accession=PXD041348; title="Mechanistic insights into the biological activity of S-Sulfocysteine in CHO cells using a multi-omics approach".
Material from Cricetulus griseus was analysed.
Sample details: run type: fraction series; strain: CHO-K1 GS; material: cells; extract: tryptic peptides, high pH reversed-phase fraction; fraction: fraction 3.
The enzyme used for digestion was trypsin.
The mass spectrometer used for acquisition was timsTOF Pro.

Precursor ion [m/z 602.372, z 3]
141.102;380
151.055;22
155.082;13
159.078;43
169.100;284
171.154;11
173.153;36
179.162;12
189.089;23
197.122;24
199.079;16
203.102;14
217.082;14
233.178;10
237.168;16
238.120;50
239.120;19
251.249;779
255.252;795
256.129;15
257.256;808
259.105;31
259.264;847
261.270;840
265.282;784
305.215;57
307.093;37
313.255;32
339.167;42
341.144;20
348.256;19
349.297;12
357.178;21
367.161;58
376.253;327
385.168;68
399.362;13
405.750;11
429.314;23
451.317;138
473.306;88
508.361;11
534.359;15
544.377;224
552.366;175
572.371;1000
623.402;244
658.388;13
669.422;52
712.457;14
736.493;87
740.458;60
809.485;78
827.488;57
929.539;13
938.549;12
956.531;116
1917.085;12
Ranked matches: {"[TMTpro]-APVPASELLATK[TMTpro]": "99%"}
PTMs: a TMTpro tag on the N-terminus and a TMTpro tag on K12 | Formula: C70[13C]14H143N15[15N]4O23 | Monoisotopic mass: 1804.0955 Da | Matched intensity: 31% | Cleavages seen: 11 of 11 | From protein: Plectin (LOC113834516, A0A9J7JF18) | Taxon: Cricetulus griseus | Stretches of unproven order: none
Peaks accounted for: 451.32 (y1) | 552.37 (y2) | 623.40 (y3) | 736.49 (y4) | 376.25 (b1) | 473.31 (b2) | 572.37 (b3) | 669.42 (b4) | 740.46 (b5) | 827.49 (b6) | 956.53 (b7) | 534.36 (y2-H2O) | 658.39 (y10-NH3 2+) | 809.49 (b6-H2O) | 348.26 (a1) | 544.38 (a3) | 256.13 (int. PAS) | 385.17 (int. PASE) | 305.22 (cleaved tag)